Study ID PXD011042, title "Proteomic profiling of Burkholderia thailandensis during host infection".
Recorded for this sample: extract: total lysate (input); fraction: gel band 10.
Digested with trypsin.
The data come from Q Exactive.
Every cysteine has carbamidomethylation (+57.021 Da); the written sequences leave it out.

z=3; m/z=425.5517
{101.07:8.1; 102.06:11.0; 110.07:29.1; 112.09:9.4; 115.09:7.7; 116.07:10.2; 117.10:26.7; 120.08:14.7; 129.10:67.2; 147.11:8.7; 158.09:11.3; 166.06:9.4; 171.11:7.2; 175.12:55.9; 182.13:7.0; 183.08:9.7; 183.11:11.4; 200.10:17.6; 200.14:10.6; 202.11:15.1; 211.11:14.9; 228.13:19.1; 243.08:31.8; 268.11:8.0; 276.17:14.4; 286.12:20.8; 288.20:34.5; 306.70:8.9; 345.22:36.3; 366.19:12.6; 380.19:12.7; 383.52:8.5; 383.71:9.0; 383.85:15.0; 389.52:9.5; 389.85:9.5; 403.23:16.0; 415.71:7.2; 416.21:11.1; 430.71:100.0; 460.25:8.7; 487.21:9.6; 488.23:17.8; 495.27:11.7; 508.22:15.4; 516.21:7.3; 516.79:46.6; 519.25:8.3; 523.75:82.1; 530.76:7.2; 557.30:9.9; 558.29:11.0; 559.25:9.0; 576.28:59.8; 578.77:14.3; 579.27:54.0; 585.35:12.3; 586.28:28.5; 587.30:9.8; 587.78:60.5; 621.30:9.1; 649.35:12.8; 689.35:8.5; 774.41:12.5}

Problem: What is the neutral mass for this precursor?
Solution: By the relation M = (m/z − 1.00728) × 3, M is 1273.633 Da.

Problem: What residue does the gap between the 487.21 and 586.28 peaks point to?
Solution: The gap amounts to 99.07; the matching residue is valine (V) at residue mass 99.07.

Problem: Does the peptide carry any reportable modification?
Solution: Modifications to report: none.

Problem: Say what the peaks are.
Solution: 175.12 is y1, 276.17 is y2, 519.25 is y4, 576.28 is y5, 689.35 is y6, 487.21 is b4, 586.28 is b5, 158.09 is y1-NH3, 559.25 is y5-NH3, 102.06 is imm E, 112.09 is imm R-NH3

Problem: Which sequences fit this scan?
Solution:
  KNDEVIGNETR: 99%

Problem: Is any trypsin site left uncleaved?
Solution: 1 missed, following K1.